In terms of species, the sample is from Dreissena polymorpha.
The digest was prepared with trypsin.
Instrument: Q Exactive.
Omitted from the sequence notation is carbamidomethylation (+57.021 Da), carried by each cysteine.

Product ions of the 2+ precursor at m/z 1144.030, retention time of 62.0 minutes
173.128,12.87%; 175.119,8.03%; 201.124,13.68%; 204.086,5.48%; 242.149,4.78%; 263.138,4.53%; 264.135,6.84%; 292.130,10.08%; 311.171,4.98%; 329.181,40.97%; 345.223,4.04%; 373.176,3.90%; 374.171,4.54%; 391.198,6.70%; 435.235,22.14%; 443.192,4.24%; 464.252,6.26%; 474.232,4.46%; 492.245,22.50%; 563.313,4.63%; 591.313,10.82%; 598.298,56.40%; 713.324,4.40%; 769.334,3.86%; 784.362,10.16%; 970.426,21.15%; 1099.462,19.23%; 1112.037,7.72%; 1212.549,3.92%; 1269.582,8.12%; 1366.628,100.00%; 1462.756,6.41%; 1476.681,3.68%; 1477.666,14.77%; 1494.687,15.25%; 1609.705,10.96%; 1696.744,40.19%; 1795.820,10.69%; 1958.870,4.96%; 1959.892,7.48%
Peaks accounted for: [(175.119, "y_1 +R"), (435.235, "y_3 +PY"), (598.298, "y_4 +Y"), (713.324, "y_5 +D"), (784.362, "y_6 +A"), (970.426, "y_8 +GE"), (1099.462, "y_9 +E"), (1212.549, "y_10 +I"), (1269.582, "y_11 +G"), (1366.628, "y_12 +P"), (1494.687, "y_13 +Q"), (1609.705, "y_14 +D"), (1696.744, "y_15 +S"), (1795.820, "y_16 +V"), (1958.870, "y_17 +Y"), (201.124, "b_2 +SL"), (329.181, "b_3 +Q"), (492.245, "b_4 +Y"), (591.313, "b_5 +V"), (1476.681, "y_13-H2O"), (1477.666, "y_13-NH3"), (311.171, "b_3-H2O"), (474.232, "b_4-H2O"), (173.128, "a_2"), (464.252, "a_4"), (242.149, "int(LQ)"), (263.138, "int(YV)"), (264.135, "int(QY-CO)"), (292.130, "int(QY)"), (391.198, "int(QYV)")]
Proposed sequence: SLQYVSDQPGIEGEADYPYR
Match probability: 0.99
Monoisotopic mass: 2286.0441 Da
Matched intensity: 91%
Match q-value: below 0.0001
Observed mass: 2286.045 Da